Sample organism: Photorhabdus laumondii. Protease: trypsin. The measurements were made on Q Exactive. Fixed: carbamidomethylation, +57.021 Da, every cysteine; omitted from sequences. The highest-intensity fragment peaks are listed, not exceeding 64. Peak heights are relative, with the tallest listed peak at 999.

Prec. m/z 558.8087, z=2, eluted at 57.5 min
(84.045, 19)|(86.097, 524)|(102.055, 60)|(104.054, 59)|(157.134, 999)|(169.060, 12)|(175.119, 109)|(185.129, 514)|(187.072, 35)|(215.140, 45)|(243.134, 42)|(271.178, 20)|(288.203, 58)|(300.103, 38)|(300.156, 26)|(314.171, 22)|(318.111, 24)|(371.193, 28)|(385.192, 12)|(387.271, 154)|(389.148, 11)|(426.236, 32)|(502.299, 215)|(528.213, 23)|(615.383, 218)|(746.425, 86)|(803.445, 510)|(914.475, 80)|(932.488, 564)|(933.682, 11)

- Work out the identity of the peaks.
  175.119 y1 | 288.203 y2 | 387.271 y3 | 502.299 y4 | 615.383 y5 | 746.425 y6 | 803.445 y7 | 932.488 y8 | 185.129 b2 | 314.171 b3 | 371.193 b4 | 271.178 y2-NH3 | 914.475 y8-H2O | 157.134 a2 | 169.060 internal EG-H2O | 187.072 internal EG | 215.140 internal LE-CO | 243.134 internal LE | 300.103 internal EGM-H2O | 300.156 internal LEG | 318.111 internal EGM | 84.045 imm. E-H2O | 86.097 imm. L/I | 102.055 imm. E | 104.054 imm. M

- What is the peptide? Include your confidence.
  ALEGMLDVLR
Probability correct: 0.99